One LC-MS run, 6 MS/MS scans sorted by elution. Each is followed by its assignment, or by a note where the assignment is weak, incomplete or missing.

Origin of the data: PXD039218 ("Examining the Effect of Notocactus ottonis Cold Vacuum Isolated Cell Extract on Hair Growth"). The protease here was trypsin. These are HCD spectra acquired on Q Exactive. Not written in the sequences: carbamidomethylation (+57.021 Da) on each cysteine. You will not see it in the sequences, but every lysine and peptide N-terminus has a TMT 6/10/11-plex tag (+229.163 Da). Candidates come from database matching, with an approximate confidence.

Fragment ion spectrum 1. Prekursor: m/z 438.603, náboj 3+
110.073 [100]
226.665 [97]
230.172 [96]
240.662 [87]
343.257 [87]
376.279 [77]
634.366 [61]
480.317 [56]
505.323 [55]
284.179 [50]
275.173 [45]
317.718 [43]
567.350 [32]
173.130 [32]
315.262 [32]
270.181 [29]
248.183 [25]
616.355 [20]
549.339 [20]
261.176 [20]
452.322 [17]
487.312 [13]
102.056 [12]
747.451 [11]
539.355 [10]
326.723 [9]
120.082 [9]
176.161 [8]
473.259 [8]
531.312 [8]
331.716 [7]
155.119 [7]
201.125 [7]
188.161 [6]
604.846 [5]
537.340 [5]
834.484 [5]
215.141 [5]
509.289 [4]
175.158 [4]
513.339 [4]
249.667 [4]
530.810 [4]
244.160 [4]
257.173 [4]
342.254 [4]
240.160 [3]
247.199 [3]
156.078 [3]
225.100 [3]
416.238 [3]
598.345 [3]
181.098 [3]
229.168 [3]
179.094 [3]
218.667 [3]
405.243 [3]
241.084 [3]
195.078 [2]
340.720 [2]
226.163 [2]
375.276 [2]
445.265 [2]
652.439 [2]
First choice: LHSLEEK
Posterior probability: 0.60
Not ruled out: IHSIEEK (0.35)
Leucine and isoleucine cannot be told apart here.
Identified fragments (best match):
110.073 [100] immonium H
226.665 [97] ?
230.172 [96] whole tag
240.662 [87] b(2)^2
343.257 [87] b(1)
376.279 [77] y(1)
634.366 [61] y(3)
480.317 [56] b(2)
505.323 [55] y(2)
284.179 [50] b(3)^2
275.173 [45] b(3)-18^2
317.718 [43] ?
567.350 [32] b(3)
173.130 [32] internal SL-28
315.262 [32] a(1)
270.181 [29] ?
248.183 [25] ?
616.355 [20] y(3)-18
549.339 [20] b(3)-18
261.176 [20] ?
452.322 [17] a(2)
487.312 [13] y(2)-18
102.056 [12] immonium E
747.451 [11] y(4)
539.355 [10] a(3)
326.723 [9] ?
120.082 [9] ?
176.161 [8] ?
473.259 [8] ?
531.312 [8] ?
331.716 [7] b(4)-18^2
155.119 [7] ?
201.125 [7] internal SL
188.161 [6] ?
604.846 [5] ?
537.340 [5] ?
834.484 [5] y(5)
215.141 [5] ?
509.289 [4] ?
175.158 [4] ?
513.339 [4] ?
249.667 [4] ?
530.810 [4] ?
244.160 [4] y(2)-18^2
257.173 [4] ?
342.254 [4] ?
240.160 [3] ?
247.199 [3] ?
156.078 [3] ?
225.100 [3] internal HS
416.238 [3] ?
598.345 [3] ?
181.098 [3] ?
229.168 [3] ?
179.094 [3] ?
218.667 [3] ?
405.243 [3] b(5)^2
241.084 [3] ?
195.078 [2] ?
340.720 [2] b(4)^2
226.163 [2] ?
375.276 [2] ?
445.265 [2] ?
652.439 [2] ?

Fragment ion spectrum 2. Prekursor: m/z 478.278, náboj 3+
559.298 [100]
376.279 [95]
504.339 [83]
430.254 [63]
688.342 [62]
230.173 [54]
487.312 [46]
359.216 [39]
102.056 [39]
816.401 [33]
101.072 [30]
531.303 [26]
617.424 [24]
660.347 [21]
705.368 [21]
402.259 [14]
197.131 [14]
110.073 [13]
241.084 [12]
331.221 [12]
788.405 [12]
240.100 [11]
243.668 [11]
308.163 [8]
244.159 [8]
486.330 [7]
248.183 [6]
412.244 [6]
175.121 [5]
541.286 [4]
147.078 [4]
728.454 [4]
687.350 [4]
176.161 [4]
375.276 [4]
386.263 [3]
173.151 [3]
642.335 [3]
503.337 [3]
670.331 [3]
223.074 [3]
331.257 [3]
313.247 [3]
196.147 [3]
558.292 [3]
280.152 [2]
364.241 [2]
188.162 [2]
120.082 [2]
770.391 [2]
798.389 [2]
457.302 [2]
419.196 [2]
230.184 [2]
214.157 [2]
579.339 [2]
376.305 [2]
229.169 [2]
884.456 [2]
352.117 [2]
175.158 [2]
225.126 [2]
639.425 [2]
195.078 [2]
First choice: EAEEQLQK
Posterior probability: 0.99
Formula: C56[13C]8H107N13[15N]2O21; Bond coverage: 7 of 7; Order not shown by the fragments: none
Identified fragments:
559.298 [100] b(3)
376.279 [95] y(1)
504.339 [83] y(2)
430.254 [63] b(2)
688.342 [62] b(4)
230.173 [54] whole tag
487.312 [46] y(2)-17
359.216 [39] b(1)
102.056 [39] immonium E
816.401 [33] b(5)
101.072 [30] immonium Q
531.303 [26] a(3)
617.424 [24] y(3)
660.347 [21] a(4)
705.368 [21] ?
402.259 [14] a(2)
197.131 [14] ?
110.073 [13] ?
241.084 [12] ?
331.221 [12] a(1)
788.405 [12] a(5)
240.100 [11] ?
243.668 [11] ?
308.163 [8] ?
244.159 [8] y(2)-17^2
486.330 [7] y(2)-18
248.183 [6] ?
412.244 [6] b(2)-18
175.121 [5] ?
541.286 [4] b(3)-18
147.078 [4] ?
728.454 [4] y(4)-17
687.350 [4] ?
176.161 [4] ?
375.276 [4] ?
386.263 [3] ?
173.151 [3] ?
642.335 [3] ?
503.337 [3] ?
670.331 [3] b(4)-18
223.074 [3] ?
331.257 [3] ?
313.247 [3] ?
196.147 [3] ?
558.292 [3] ?
280.152 [2] ?
364.241 [2] ?
188.162 [2] ?
120.082 [2] ?
770.391 [2] ?
798.389 [2] b(5)-18
457.302 [2] ?
419.196 [2] ?
230.184 [2] ?
214.157 [2] ?
579.339 [2] ?
376.305 [2] ?
229.169 [2] ?
884.456 [2] ?
352.117 [2] ?
175.158 [2] ?
225.126 [2] ?
639.425 [2] ?
195.078 [2] ?

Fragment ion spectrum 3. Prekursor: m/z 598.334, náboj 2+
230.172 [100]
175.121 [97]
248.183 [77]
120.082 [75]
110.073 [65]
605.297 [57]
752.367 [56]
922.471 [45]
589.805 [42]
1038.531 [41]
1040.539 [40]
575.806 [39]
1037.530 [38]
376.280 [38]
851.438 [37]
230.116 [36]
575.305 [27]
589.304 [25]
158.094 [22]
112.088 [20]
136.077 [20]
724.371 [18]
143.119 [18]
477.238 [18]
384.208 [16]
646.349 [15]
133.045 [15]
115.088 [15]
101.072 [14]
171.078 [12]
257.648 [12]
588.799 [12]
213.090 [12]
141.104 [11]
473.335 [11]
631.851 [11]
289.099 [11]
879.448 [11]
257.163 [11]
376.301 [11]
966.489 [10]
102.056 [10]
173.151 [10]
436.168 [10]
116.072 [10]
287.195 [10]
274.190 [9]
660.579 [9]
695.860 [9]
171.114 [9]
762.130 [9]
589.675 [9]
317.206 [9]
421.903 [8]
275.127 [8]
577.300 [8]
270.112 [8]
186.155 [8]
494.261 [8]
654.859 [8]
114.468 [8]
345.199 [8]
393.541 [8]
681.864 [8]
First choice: SCQFVAVR
Posterior probability: 0.99
Formula: C49[13C]4H87N14[15N]O14S; Bond coverage: 7 of 7; Order not shown by the fragments: none
Identified fragments:
230.172 [100] whole tag
175.121 [97] y(1)
248.183 [77] ?
120.082 [75] immonium F
110.073 [65] ?
605.297 [57] b(3)
752.367 [56] b(4)
922.471 [45] b(6)
589.805 [42] ?
1038.531 [41] ?
1040.539 [40] ?
575.806 [39] ?
1037.530 [38] ?
376.280 [38] ?
851.438 [37] b(5)
230.116 [36] ?
575.305 [27] ?
589.304 [25] ?
158.094 [22] y(1)-17
112.088 [20] immonium R-17
136.077 [20] ?
724.371 [18] a(4)
143.119 [18] ?
477.238 [18] b(2)
384.208 [16] ?
646.349 [15] ?
133.045 [15] immonium C(cam)
115.088 [15] ?
101.072 [14] immonium Q
171.078 [12] ?
257.648 [12] ?
588.799 [12] ?
213.090 [12] ?
141.104 [11] ?
473.335 [11] ?
631.851 [11] ?
289.099 [11] ?
879.448 [11] ?
257.163 [11] y(2)-17
376.301 [11] ?
966.489 [10] ?
102.056 [10] ?
173.151 [10] ?
436.168 [10] internal CQF
116.072 [10] ?
287.195 [10] ?
274.190 [9] y(2)
660.579 [9] ?
695.860 [9] ?
171.114 [9] ?
762.130 [9] ?
589.675 [9] ?
317.206 [9] b(1)
421.903 [8] ?
275.127 [8] ?
577.300 [8] a(3)
270.112 [8] ?
186.155 [8] ?
494.261 [8] ?
654.859 [8] ?
114.468 [8] ?
345.199 [8] ?
393.541 [8] ?
681.864 [8] ?

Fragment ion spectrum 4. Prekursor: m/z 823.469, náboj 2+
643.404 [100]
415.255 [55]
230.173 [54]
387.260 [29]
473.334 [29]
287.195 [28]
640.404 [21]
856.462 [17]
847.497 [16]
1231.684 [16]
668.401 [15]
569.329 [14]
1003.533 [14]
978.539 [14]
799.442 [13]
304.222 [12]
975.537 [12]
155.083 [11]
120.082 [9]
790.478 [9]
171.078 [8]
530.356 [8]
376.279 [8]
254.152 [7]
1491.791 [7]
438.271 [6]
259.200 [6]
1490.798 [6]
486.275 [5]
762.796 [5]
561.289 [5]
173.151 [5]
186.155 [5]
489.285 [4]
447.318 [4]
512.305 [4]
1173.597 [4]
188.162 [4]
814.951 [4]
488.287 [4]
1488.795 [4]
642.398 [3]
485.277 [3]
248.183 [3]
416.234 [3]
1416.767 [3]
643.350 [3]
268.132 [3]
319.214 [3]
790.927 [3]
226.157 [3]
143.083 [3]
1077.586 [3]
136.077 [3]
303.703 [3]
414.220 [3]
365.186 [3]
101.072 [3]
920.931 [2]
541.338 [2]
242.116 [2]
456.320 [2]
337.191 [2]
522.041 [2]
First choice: GQPGVMGFP[Oxidation]GPK
Posterior probability: 0.99
Formula: C69[13C]8H122N16[15N]2O19S; Bond coverage: 11 of 11; Order not shown by the fragments: none
Identified fragments:
643.404 [100] y(4)
415.255 [55] b(2)
230.173 [54] whole tag
387.260 [29] a(2)
473.334 [29] y(2)
287.195 [28] b(1)
640.404 [21] a(5)
856.462 [17] b(7)
847.497 [16] y(6)
1231.684 [16] y(10)
668.401 [15] b(5)
569.329 [14] b(4)
1003.533 [14] b(8)
978.539 [14] y(7)
799.442 [13] b(6)
304.222 [12] ?
975.537 [12] a(8)
155.083 [11] internal PG
120.082 [9] immonium F
790.478 [9] y(5)
171.078 [8] internal P[Oxidation]G
530.356 [8] y(3)
376.279 [8] y(1)
254.152 [7] internal PGV
1491.791 [7] ?
438.271 [6] ?
259.200 [6] a(1)
1490.798 [6] ?
486.275 [5] ?
762.796 [5] ?
561.289 [5] ?
173.151 [5] ?
186.155 [5] ?
489.285 [4] ?
447.318 [4] ?
512.305 [4] b(3)
1173.597 [4] b(10)
188.162 [4] ?
814.951 [4] prec-17^2
488.287 [4] ?
1488.795 [4] ?
642.398 [3] ?
485.277 [3] ?
248.183 [3] ?
416.234 [3] ?
1416.767 [3] ?
643.350 [3] ?
268.132 [3] internal P[Oxidation]GP
319.214 [3] ?
790.927 [3] ?
226.157 [3] ?
143.083 [3] internal P[Oxidation]G-28
1077.586 [3] ?
136.077 [3] ?
303.703 [3] ?
414.220 [3] ?
365.186 [3] ?
101.072 [3] immonium Q
920.931 [2] ?
541.338 [2] a(4)
242.116 [2] ?
456.320 [2] ?
337.191 [2] ?
522.041 [2] ?

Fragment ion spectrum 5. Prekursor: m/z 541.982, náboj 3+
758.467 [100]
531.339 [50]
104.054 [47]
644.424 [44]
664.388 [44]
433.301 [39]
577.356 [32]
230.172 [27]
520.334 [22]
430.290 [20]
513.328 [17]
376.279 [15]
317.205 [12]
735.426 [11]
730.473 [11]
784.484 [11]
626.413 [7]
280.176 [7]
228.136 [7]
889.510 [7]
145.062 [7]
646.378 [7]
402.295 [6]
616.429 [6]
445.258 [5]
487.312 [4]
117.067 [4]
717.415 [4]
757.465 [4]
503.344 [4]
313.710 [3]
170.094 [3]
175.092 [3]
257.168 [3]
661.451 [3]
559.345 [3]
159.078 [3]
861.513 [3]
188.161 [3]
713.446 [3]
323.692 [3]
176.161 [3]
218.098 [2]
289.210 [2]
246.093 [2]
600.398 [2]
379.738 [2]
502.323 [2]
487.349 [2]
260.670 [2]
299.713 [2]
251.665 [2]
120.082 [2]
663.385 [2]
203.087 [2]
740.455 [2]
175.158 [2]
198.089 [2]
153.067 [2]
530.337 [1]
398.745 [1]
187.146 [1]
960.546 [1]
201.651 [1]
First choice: SITLNMASGSGK
Posterior probability: 0.99
Formula: C63[13C]8H124N16[15N]2O22S; Bond coverage: 11 of 11; Order not shown by the fragments: none
Identified fragments:
758.467 [100] b(5)
531.339 [50] b(3)
104.054 [47] immonium M
644.424 [44] b(4)
664.388 [44] y(5)
433.301 [39] y(2)
577.356 [32] y(4)
230.172 [27] whole tag
520.334 [22] y(3)
430.290 [20] b(2)
513.328 [17] b(3)-18
376.279 [15] y(1)
317.205 [12] b(1)
735.426 [11] y(6)
730.473 [11] a(5)
784.484 [11] ?
626.413 [7] b(4)-18
280.176 [7] y(4)-18^2
228.136 [7] internal LN
889.510 [7] b(6)
145.062 [7] internal SG
646.378 [7] y(5)-18
402.295 [6] a(2)
616.429 [6] a(4)
445.258 [5] ?
487.312 [4] ?
117.067 [4] internal SG-28
717.415 [4] y(6)-18
757.465 [4] ?
503.344 [4] a(3)
313.710 [3] ?
170.094 [3] ?
175.092 [3] internal MA-28
257.168 [3] ?
661.451 [3] ?
559.345 [3] y(4)-18
159.078 [3] internal AS
861.513 [3] a(6)
188.161 [3] ?
713.446 [3] ?
323.692 [3] y(5)-18^2
176.161 [3] ?
218.098 [2] internal NM-28
289.210 [2] a(1)
246.093 [2] internal NM
600.398 [2] ?
379.738 [2] ?
502.323 [2] y(3)-18
487.349 [2] ?
260.670 [2] y(3)^2
299.713 [2] ?
251.665 [2] y(3)-18^2
120.082 [2] ?
663.385 [2] ?
203.087 [2] internal MA
740.455 [2] b(5)-18
175.158 [2] ?
198.089 [2] ?
153.067 [2] ?
530.337 [1] ?
398.745 [1] ?
187.146 [1] ?
960.546 [1] b(7)
201.651 [1] ?

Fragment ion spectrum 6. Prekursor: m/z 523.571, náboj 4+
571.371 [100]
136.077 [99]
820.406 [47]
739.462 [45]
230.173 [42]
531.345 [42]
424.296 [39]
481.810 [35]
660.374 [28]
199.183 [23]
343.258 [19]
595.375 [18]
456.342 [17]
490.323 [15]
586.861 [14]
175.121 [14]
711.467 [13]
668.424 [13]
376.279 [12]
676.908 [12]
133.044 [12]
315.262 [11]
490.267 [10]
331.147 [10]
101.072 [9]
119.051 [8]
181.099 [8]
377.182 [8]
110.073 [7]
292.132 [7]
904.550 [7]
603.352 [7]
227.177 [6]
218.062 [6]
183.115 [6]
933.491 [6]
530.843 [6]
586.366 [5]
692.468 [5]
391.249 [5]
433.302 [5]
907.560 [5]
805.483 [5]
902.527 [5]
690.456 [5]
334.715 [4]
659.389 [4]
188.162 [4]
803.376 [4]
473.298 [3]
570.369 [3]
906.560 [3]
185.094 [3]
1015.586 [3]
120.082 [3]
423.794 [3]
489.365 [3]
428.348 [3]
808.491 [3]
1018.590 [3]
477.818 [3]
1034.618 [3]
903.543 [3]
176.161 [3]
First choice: ILDPAYQVDKGGK
Posterior probability: 0.99
Formula: C87[13C]12H162N19[15N]3O26; Bond coverage: 12 of 12; Order not shown by the fragments: none
Identified fragments:
571.371 [100] b(3)
136.077 [99] immonium Y
820.406 [47] ?
739.462 [45] b(5)
230.173 [42] whole tag
531.345 [42] y(6)^2
424.296 [39] y(4)^2
481.810 [35] y(5)^2
660.374 [28] ?
199.183 [23] ?
343.258 [19] b(1)
595.375 [18] y(7)^2
456.342 [17] b(2)
490.323 [15] y(3)
586.861 [14] y(7)-17^2
175.121 [14] ?
711.467 [13] a(5)
668.424 [13] b(4)
376.279 [12] y(1)
676.908 [12] y(8)^2
133.044 [12] ?
315.262 [11] a(1)
490.267 [10] ?
331.147 [10] ?
101.072 [9] immonium Q
119.051 [8] ?
181.099 [8] ?
377.182 [8] ?
110.073 [7] ?
292.132 [7] internal YQ
904.550 [7] ?
603.352 [7] ?
227.177 [6] ?
218.062 [6] ?
183.115 [6] ?
933.491 [6] ?
530.843 [6] ?
586.366 [5] y(7)-18^2
692.468 [5] ?
391.249 [5] ?
433.302 [5] y(2)
907.560 [5] ?
805.483 [5] ?
902.527 [5] b(6)
690.456 [5] ?
334.715 [4] ?
659.389 [4] ?
188.162 [4] ?
803.376 [4] ?
473.298 [3] y(3)-17
570.369 [3] ?
906.560 [3] ?
185.094 [3] ?
1015.586 [3] ?
120.082 [3] ?
423.794 [3] ?
489.365 [3] ?
428.348 [3] a(2)
808.491 [3] ?
1018.590 [3] ?
477.818 [3] ?
1034.618 [3] ?
903.543 [3] ?
176.161 [3] ?